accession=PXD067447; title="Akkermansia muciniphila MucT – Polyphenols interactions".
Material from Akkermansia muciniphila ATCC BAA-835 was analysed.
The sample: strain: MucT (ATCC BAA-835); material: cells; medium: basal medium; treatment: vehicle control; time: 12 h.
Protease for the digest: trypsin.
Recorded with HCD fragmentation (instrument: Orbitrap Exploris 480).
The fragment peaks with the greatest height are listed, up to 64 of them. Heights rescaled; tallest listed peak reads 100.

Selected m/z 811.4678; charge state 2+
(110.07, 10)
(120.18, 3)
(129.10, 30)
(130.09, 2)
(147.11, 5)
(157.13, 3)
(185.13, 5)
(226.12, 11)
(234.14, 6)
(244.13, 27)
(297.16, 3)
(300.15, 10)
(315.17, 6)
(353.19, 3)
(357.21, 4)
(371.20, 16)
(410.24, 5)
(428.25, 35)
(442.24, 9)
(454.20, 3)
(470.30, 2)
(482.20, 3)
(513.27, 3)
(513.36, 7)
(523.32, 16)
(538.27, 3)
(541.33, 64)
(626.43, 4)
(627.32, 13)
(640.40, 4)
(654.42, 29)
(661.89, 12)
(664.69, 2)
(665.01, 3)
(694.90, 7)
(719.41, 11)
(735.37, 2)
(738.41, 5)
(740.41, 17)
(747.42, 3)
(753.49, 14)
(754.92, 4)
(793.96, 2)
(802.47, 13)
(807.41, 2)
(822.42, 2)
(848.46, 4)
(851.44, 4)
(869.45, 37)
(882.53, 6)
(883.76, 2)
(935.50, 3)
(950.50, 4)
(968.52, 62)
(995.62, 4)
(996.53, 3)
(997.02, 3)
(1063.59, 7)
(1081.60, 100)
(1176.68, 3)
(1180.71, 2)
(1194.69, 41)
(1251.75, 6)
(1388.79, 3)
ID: LADKIIVELNAAHSK - near certain
Formula: C72H124N20O22
Monoisotopic mass: 1620.9199 Da
Error: +0.7 ppm
Intensity explained: 88%
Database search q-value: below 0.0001
From protein: Succinate CoA transferase (Amuc_0206, B2UMA1)
Residues: 151-165
Measured neutral mass: 1620.921 Da
Residues whose order the peaks leave open: N10-A11
What each peak is: 110.07 is H immonium | 129.10 is y1-H2O | 130.09 is y1-NH3 | 147.11 is y1 | 157.13 is a2 | 185.13 is b2 | 234.14 is y2 | 244.13 is internal DK | 300.15 is b3 | 315.17 is internal ADK | 353.19 is y3-H2O | 357.21 is internal DKI | 371.20 is y3 | 410.24 is b4-H2O | 428.25 is b4 | 442.24 is y4 | 470.30 is internal DKII | 523.32 is b5-H2O | 541.33 is b5 | 626.43 is a6 | 627.32 is y6 | 654.42 is b6 | 661.89 is y12^2 | 694.90 is b13^2 | 719.41 is y13^2 | 738.41 is b14^2 | 740.41 is y7 | 753.49 is b7 | 754.92 is y14^2 | 802.47 is precursor-H2O^2 | 851.44 is y8-H2O | 869.45 is y8 | 882.53 is b8 | 950.50 is y9-H2O | 968.52 is y9 | 1063.59 is y10-H2O | 1081.60 is y10 | 1176.68 is y11-H2O | 1194.69 is y11 | 1388.79 is b13